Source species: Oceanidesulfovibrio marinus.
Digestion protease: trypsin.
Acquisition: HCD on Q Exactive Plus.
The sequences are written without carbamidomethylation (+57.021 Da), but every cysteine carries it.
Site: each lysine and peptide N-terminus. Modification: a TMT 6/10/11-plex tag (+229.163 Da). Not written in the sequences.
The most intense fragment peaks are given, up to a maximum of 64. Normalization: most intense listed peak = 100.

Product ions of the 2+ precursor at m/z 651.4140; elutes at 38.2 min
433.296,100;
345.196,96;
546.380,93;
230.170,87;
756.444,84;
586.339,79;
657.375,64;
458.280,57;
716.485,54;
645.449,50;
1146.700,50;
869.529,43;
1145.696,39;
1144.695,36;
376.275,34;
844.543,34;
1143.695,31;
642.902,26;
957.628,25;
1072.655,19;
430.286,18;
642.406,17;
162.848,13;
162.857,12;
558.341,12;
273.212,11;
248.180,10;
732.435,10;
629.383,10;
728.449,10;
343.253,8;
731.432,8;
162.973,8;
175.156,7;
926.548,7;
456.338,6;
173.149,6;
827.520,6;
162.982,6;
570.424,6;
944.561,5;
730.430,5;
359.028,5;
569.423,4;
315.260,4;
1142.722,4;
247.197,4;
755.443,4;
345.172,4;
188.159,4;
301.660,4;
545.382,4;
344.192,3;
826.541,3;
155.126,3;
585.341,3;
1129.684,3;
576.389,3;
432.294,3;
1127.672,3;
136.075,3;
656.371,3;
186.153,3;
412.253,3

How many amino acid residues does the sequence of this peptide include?
A total of 8 residues.

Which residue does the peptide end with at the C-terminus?
Lysine (K).

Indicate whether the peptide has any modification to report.
No modifications to list.

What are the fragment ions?
376.275 y1, 433.296 y2, 546.380 y3, 645.449 y4, 716.485 y5, 844.543 y6, 957.628 y7, 345.196 b1, 458.280 b2, 586.339 b3, 657.375 b4, 756.444 b5, 869.529 b6, 926.548 b7, 827.520 y6-NH3, 430.286 a2, 558.341 a3, 629.383 a4, 728.449 a5, 642.406 precursor-H2O++, 642.902 precursor-NH3++, 412.253 internal-LQAV, 230.170 whole tag

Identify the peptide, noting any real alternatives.
DLQAVIGK [confident, 99%]

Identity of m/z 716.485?
m/z 716.485 is due to y5, that is, the last 5 residues (AVIGK), charge 1+.

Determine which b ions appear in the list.
b1, b2, b3, b4, b5, b6 and b7.

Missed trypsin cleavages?
No missed cleavages.

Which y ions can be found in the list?
y1, y2, y3, y4, y5, y6 and y7.